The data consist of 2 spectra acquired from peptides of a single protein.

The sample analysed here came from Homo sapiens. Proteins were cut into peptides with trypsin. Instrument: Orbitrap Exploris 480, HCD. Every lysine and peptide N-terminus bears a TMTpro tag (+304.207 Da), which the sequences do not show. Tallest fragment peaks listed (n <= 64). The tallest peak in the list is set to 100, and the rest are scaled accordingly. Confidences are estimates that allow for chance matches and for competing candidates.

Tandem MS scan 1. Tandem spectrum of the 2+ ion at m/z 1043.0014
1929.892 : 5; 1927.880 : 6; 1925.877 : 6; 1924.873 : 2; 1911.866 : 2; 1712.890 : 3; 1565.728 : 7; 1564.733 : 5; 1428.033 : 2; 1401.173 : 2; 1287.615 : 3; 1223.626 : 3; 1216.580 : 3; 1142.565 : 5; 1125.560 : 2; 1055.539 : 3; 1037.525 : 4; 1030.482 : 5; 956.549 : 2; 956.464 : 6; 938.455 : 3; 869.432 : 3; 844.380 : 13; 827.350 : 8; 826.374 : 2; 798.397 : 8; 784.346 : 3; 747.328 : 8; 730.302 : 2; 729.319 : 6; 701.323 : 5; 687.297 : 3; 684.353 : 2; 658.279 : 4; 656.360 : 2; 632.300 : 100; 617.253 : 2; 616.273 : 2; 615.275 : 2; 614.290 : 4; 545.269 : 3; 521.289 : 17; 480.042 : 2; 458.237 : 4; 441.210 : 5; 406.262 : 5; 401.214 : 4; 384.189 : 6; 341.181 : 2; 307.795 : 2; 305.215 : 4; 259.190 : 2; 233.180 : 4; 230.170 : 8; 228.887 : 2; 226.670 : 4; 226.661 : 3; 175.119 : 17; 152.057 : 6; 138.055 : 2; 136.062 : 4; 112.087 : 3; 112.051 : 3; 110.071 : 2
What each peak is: immonium R-17 at 112.087 | y1 at 175.119 | cleaved tag at 305.215 | y3-17 at 384.189 | y3 at 401.214 | b1 at 406.262 | y4-17 at 441.210 | y4 at 458.237 | b2 at 521.289 | y5 at 545.269 | y6-18 at 614.290 | y6-17 at 615.275 | y6 at 632.300 | a3 at 656.360 | b3 at 684.353 | y7-18 at 729.319 | y7-17 at 730.302 | y7 at 747.328 | b4 at 798.397 | y8-18 at 826.374 | y8-17 at 827.350 | y8 at 844.380 | b5 at 869.432 | b6-18 at 938.455 | b6 at 956.464 | y10 at 1030.482 | b7-18 at 1037.525 | b7 at 1055.539 | b8 at 1142.565 | y12 at 1216.580 | b9-18 at 1223.626 | y13 at 1287.615 | y15 at 1564.733 | y15 iso1 at 1565.728
Proposed sequence: TDYNASVSVPDSSGPER
Match confidence: near certain, 99%

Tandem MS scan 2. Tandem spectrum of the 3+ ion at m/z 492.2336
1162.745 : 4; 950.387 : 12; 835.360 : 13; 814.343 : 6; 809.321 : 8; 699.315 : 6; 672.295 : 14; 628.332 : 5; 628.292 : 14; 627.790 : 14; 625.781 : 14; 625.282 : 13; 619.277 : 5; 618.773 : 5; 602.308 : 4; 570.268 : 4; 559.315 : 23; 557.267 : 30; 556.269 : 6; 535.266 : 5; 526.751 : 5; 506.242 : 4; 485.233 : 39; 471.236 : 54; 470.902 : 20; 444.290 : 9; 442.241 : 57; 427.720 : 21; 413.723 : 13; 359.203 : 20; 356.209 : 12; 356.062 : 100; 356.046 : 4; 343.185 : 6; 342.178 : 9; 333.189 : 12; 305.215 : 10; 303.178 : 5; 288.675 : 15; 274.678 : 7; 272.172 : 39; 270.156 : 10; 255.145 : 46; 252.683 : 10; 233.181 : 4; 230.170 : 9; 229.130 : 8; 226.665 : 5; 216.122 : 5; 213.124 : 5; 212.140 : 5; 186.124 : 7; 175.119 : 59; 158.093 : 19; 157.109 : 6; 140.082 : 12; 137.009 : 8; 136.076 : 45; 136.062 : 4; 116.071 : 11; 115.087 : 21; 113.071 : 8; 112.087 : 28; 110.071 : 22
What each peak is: immonium R-17 at 112.087 | immonium Y at 136.076 | y1-18 at 157.109 | y1-17 at 158.093 | y1 at 175.119 | y2-17 at 255.145 | y2 at 272.172 | b2^2 at 288.675 | cleaved tag at 305.215 | y3-17 at 342.178 | y3 at 359.203 | b4^2 at 427.720 | y4-64 at 442.241 | precursor-64^3 at 470.902 | b5^2 at 485.233 | y4 at 506.242 | y5-64 at 557.267 | b2-17 at 559.315 | y6-64 at 672.295 | y7-64 at 835.360 | y8-64 at 950.387
Proposed sequence: RDYDDM(+15.99)SPR
Match confidence: near certain, 99%

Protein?
Heterogeneous nuclear ribonucleoprotein K (HNRNPK, P61978).

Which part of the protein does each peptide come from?
TDYNASVSVPDSSGPER (70-86), RDYDDMSPR (278-286).

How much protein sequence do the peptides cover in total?
6% of the protein: 26 of 463 residues.